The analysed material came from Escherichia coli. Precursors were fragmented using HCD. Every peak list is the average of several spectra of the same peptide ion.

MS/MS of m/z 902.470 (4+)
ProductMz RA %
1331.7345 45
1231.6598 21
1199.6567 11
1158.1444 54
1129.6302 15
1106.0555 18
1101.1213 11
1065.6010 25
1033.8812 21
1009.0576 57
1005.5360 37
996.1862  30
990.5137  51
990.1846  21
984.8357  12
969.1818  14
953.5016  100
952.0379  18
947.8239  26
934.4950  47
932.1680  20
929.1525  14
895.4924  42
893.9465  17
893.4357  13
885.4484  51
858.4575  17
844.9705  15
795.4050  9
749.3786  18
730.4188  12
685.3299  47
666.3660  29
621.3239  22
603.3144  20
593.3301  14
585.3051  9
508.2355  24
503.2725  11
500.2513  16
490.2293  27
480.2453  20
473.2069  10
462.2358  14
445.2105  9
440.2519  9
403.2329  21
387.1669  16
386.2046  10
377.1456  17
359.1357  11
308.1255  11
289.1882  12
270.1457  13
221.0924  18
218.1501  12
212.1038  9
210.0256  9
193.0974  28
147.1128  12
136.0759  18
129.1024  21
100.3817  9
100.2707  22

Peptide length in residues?
Number of residues: 34.

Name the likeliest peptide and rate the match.
GYSSLLQGPNQM[Oxidation]GGAINITTQKPTKPLEASLGYR
Chance of being right: 0.99

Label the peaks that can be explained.
mz,ion
136.0759,imm(Y)
193.0974,a2
212.1038,PN internal
221.0924,b2
308.1255,b3
377.1456,b4-H2O
480.2453,a5
490.2293,b5-H2O
503.2725,y9(2+)
508.2355,b5
593.3301,a6
603.3144,b6-H2O
621.3239,b6
730.4188,y13(2+)
749.3786,b7
795.4050,y7
844.9705,y15(2+)
885.4484,b9-H2O
895.4924,y16(2+)
934.4950,y26(3+)
952.0379,y17(2+)
953.5016,y27(3+)
996.1862,y28(3+)
1005.5360,y9
1009.0576,y18(2+)
1065.6010,y19(2+)
1101.1213,y20(2+)
1129.6302,y21(2+)
1158.1444,y22(2+)
1199.6567,y23-CH4SO(2+)
1231.6598,y23(2+)
1331.7345,y12

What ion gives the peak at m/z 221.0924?
m/z 221.0924 is labelled b2, which refers to the first 2 residues (GY), charge 1+.